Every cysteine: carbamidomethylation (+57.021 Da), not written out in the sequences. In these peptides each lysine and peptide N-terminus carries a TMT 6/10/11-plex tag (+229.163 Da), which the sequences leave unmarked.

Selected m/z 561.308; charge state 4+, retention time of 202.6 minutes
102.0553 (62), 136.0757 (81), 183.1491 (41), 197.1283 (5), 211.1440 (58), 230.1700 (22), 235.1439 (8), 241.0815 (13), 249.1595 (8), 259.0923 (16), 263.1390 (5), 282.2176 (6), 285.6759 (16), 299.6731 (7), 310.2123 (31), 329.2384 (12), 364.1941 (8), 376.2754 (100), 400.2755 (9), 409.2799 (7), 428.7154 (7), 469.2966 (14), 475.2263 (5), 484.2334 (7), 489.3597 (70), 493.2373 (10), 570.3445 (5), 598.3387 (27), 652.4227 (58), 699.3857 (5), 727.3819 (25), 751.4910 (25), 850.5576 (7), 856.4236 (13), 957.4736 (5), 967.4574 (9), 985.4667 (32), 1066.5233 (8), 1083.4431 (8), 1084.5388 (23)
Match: VAS(+79.97)EEEEVPLVVYLK - firm
Modifications: phosphorylation on S3
Chemical formula: C94[13C]8H167N18[15N]2O33P
Share of listed intensity explained: 88%
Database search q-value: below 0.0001
Protein: Synaptopodin (Synpo, Q8CC35)
Position in protein: 256-270
Taxon: Mus musculus
Neutral mass: 2241.203 Da
Order taken from the database: S3-E7, V8-L10
Assignments: y(1) at 376.2754 | y(2) at 489.3597 | y(3) at 652.4227 | y(4) at 751.4910 | y(5) at 850.5576 | b(1) at 329.2384 | b(2) at 400.2755 | b(7) at 1083.4431 | b(3)-H3PO4 at 469.2966 | b(4)-H3PO4 at 598.3387 | b(5)-H3PO4 at 727.3819 | b(6)-H3PO4 at 856.4236 | b(7)-H3PO4 at 985.4667 | b(8)-H3PO4 at 1084.5388 | internal PL-CO at 183.1491 | internal VP at 197.1283 | internal PL at 211.1440 | internal VY-CO at 235.1439 | internal EE-H2O at 241.0815 | internal EE at 259.0923 | internal VY at 263.1390 | internal VPL at 310.2123 | internal VPLV at 409.2799 | immonium E at 102.0553 | immonium Y at 136.0757 | cleaved tag at 230.1700

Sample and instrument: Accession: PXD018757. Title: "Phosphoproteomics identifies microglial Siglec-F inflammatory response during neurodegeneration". Sample species: Mus musculus. Sample details: method: TMT labelled, phosphopeptide enrichment, LC-MS/MS. Digested with trypsin. The spectra were recorded with HCD fragmentation.